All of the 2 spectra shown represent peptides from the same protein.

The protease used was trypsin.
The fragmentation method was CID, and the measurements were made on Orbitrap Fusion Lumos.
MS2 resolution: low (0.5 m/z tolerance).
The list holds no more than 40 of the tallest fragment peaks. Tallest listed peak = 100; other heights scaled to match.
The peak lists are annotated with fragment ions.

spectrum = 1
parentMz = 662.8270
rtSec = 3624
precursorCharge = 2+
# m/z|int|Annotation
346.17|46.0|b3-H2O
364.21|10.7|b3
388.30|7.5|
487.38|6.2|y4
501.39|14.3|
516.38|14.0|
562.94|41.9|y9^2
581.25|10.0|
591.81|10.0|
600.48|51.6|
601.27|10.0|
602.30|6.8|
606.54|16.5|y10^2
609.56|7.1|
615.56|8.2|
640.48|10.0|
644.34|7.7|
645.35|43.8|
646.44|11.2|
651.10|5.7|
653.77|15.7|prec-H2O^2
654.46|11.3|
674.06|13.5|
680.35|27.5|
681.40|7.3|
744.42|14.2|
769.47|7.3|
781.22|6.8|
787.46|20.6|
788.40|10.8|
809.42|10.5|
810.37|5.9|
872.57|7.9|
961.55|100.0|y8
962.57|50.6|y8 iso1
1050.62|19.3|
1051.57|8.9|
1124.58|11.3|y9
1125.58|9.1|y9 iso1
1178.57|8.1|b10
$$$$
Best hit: ISM[+31.9898]PDFDLNLK
Probability correct: 90%

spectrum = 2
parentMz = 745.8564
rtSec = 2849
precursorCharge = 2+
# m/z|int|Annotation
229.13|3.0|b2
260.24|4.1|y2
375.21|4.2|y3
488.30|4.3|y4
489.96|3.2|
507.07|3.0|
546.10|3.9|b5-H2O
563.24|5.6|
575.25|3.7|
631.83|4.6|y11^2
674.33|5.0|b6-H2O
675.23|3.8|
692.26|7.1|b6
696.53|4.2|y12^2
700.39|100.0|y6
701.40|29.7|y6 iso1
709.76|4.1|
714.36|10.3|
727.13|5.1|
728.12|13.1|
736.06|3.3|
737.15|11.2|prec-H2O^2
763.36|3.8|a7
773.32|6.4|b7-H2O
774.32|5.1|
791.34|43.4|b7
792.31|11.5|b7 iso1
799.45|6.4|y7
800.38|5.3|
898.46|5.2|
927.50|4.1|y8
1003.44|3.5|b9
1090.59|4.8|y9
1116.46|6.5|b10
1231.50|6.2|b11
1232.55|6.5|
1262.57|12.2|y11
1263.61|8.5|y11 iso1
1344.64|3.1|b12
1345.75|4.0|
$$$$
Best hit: VEGDM[+31.9898]QVPDLDIK
Probability correct: 90%

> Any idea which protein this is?
Neuroblast differentiation-associated protein AHNAK (AHNAK, Q09666, Homo sapiens).